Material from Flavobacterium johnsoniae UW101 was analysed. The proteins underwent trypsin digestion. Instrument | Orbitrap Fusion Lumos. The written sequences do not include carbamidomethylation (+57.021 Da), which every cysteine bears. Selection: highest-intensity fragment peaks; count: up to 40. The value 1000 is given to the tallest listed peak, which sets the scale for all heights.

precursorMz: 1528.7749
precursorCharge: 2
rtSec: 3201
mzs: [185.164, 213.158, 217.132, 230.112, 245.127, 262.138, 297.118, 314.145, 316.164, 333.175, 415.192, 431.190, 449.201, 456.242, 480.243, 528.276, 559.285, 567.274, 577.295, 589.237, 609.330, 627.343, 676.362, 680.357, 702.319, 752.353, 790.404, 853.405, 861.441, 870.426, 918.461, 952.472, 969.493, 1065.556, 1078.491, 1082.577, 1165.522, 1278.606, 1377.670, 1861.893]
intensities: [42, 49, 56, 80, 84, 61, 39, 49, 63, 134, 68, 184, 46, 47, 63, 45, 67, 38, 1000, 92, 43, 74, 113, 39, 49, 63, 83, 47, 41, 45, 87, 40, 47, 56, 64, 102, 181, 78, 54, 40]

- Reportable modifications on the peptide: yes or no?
  No, none.

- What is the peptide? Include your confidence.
  LVTQGQIDNLIANGLEVISCGANVPFADK
Posterior probability: 0.99

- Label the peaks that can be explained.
  185.164 is a2+, 213.158 is b2+, 217.132 is int PF-CO, 230.112 is int TQ, 245.127 is int PF, 262.138 is y2+, 314.145 is int QGQ, 316.164 is int PFA, 333.175 is y3+, 415.192 is int TQGQ, 431.190 is int PFAD, 456.242 is int IDNL, 480.243 is y4+, 559.285 is y5-H2O+, 577.295 is y5+, 609.330 is b6-H2O+, 627.343 is b6+, 676.362 is y6+, 790.404 is y7+, 861.441 is y8+, 918.461 is y9+, 952.472 is b9-NH3+, 969.493 is b9+, 1065.556 is b10-NH3+, 1078.491 is y10+, 1082.577 is b10+, 1165.522 is y11+, 1278.606 is y12+, 1377.670 is y13+, 1861.893 is y18+

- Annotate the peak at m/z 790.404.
  m/z 790.404 corresponds to y7+, i.e. the last 7 residues (NVPFADK), charge 1+.

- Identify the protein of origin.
  Glu/Leu/Phe/Val dehydrogenase, C terminal (Fjoh_0457, A5FMS4), residues 296 to 324.